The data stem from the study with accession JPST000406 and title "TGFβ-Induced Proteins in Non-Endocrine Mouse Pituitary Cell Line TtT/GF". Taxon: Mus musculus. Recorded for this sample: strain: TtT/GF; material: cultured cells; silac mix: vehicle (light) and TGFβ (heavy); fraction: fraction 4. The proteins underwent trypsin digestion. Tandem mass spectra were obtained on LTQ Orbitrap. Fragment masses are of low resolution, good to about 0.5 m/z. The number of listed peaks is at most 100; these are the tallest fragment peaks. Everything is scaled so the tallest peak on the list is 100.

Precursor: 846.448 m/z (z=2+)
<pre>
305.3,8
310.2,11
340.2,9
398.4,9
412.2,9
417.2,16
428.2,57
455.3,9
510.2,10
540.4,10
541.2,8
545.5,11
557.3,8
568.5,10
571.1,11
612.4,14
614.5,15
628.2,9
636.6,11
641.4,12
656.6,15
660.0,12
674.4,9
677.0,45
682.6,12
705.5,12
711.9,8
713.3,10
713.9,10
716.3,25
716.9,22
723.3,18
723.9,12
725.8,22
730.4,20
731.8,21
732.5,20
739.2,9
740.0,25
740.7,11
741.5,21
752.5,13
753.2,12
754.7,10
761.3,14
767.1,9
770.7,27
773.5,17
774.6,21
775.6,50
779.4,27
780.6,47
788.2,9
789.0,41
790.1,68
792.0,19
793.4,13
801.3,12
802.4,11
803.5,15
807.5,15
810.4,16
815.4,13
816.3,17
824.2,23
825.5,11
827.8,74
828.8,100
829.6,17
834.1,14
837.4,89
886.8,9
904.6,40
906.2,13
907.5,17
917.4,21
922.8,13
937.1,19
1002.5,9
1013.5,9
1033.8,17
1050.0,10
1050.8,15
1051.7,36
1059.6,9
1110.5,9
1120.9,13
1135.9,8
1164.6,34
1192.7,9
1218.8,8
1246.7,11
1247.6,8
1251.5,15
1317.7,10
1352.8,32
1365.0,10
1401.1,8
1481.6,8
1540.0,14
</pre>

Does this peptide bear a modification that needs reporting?
Modified: yes (a heavy SILAC label on R13 and a heavy SILAC label on K14).

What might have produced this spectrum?
LPETSLFETEETR(+6.02)K(+6.02) - 99%

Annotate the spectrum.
[(340.2, "b3"), (398.4, "y3-H2O"), (510.2, "b5-H2O"), (545.5, "y4"), (641.4, "b6"), (674.4, "y5"), (677.0, "y11^2"), (741.5, "y12^2"), (775.6, "y6"), (790.1, "y13^2"), (837.4, "precursor-H2O^2"), (904.6, "y7"), (917.4, "b8"), (1051.7, "y8"), (1164.6, "y9"), (1251.5, "y10"), (1352.8, "y11"), (1481.6, "y12"), (1540.0, "b13")]

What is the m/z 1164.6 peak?
Identity of m/z 1164.6: y9 - the last 9 residues (LFETEETRK), charge 1+.